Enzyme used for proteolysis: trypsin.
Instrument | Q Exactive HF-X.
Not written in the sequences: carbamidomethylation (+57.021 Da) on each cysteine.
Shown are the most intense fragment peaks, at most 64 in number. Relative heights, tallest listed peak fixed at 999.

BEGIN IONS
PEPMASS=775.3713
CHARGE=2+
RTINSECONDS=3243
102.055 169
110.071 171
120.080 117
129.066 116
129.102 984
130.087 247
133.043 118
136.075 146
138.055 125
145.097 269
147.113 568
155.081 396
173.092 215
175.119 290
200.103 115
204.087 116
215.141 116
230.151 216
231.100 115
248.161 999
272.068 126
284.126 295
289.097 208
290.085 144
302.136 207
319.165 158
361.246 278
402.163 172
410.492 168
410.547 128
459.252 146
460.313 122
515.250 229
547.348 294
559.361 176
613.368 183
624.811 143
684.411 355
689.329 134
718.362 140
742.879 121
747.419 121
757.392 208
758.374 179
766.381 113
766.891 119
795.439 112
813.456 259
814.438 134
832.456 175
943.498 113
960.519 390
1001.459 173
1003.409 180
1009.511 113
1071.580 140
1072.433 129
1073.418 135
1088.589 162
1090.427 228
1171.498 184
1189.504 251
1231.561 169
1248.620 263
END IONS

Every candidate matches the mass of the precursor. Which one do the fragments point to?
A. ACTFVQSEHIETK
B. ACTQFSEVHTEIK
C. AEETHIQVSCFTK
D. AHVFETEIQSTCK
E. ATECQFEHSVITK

The peptide is ATECQFEHSVITK (E).

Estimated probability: 0.99
Fragment ions:
ion	m/z
y1 +K	147.113
y2 +T	248.161
y3 +I	361.246
y4 +V	460.313
y5 +S	547.348
y6 +H	684.411
y7 +E	813.456
y8 +F	960.519
y9 +Q	1088.589
y10 +C	1248.620
y10 2+	624.811
y11 2+ +E	689.329
b2 +AT	173.092
b3 +E	302.136
b8	1003.409
b9 +S	1090.427
b10 +V	1189.504
y1-H2O	129.102
y1-NH3	130.087
y2-H2O	230.151
y7-H2O	795.439
y8-NH3	943.498
y10-NH3	1231.561
b2-H2O	155.081
b3-H2O	284.126
b9-H2O	1072.433
b9-NH3	1073.418
b10-H2O	1171.498
a2	145.097
IT internal	215.141
TE internal	231.100
CQ internal	289.097
EC internal	290.085
Imm-E	102.055
Imm-H	110.071
Imm-F	120.080
Imm-C(cam)	133.043